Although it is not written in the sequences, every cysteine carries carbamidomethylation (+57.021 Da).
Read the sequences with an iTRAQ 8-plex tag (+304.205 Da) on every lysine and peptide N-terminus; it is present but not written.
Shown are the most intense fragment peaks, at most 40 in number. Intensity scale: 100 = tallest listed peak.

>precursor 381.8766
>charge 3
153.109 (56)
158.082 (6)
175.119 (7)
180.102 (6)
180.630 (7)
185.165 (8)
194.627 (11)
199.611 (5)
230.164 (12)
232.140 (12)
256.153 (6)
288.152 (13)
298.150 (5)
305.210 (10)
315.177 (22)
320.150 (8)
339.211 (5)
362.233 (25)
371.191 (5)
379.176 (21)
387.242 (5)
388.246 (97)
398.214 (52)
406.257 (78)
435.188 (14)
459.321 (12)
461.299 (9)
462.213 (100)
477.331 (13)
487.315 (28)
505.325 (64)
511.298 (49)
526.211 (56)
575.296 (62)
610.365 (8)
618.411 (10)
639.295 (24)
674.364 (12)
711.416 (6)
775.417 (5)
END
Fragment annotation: 175.12 = y1; 232.14 = y2; 379.18 = y3; 526.21 = y4; 639.30 = y5; 320.15 = y5^2; 406.26 = b1; 505.33 = b2; 618.41 = b3; 315.18 = y3-CH4SO; 462.21 = y4-CH4SO; 575.30 = y5-CH4SO; 288.15 = y5-CH4SO^2; 674.36 = y6-CH4SO; 487.32 = b2-H2O; 477.33 = a2; 305.21 = intact tag
Shortlist: {"TVIM(+15.99)M(+15.99)GR": "99%"}
Modified residues: oxidation on M4 and oxidation on M5
Calculated mass: 1142.6095 Da
Backbone bonds with an ion: 6 of 6
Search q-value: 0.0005
Protein match: Tr-type G domain-containing protein (PTTT1_LOCUS10886, A0A8J9X1A3)
Protein positions: 341-347
Measured neutral mass: 1142.608 Da
Stretches of unproven order: none

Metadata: The sample analysed here came from Phaeodactylum tricornutum. Conditions of this sample: material: cells. Digestion was done with trypsin. The instrument used was LTQ Orbitrap Velos.